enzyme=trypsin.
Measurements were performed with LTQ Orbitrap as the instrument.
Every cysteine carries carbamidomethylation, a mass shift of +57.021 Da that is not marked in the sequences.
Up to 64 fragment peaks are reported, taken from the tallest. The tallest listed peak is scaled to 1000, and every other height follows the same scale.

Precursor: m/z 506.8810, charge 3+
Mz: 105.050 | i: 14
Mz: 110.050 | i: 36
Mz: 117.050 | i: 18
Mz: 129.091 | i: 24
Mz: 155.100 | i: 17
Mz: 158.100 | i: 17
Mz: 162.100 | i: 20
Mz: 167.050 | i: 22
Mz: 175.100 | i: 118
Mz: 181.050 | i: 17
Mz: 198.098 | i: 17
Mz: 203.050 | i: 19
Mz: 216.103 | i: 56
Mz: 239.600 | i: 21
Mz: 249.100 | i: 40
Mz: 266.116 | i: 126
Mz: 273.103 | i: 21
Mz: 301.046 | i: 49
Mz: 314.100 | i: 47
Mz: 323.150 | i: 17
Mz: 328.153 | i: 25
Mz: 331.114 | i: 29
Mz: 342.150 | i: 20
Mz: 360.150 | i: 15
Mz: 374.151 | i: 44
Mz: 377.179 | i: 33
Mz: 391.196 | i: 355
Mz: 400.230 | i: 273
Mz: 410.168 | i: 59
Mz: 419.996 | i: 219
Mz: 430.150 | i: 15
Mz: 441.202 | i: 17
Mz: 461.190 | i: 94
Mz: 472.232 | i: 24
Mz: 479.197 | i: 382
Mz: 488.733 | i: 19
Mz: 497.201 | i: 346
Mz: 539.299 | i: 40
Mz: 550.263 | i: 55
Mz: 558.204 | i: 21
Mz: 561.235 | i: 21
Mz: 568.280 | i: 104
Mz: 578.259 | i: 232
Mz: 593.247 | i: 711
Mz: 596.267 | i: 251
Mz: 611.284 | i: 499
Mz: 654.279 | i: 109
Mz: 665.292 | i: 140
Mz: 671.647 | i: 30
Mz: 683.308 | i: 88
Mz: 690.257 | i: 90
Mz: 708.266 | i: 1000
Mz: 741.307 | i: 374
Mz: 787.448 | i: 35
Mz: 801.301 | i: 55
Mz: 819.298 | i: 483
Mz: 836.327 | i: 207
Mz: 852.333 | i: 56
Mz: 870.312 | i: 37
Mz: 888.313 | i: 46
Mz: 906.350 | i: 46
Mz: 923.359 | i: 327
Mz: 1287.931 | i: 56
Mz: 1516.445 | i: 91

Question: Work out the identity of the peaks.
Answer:
249.10	b2-NH3
323.15	b3
342.15	b7 2+
360.15	int. QGSS
391.20	y3
410.17	b4
479.20	b5-H2O
497.20	b5
568.28	a6
578.26	b6-H2O
593.25	y5
596.27	b6
665.29	b7-H2O
683.31	b7
690.26	y6-H2O
708.27	y6
819.30	y7-NH3
836.33	y7
906.35	y8-NH3
923.36	y8

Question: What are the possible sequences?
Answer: HQGSSVSQDSDSER
Estimated probability: 99%
Lower-ranked matches: none found

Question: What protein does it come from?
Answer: Filaggrin (FLG, P20930), residues 1265 to 1278.

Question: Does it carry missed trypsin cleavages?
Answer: Count: 0.

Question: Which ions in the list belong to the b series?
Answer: b3, b4, b5, b6 and b7.

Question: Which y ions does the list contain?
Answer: y3, y5, y6, y7 and y8.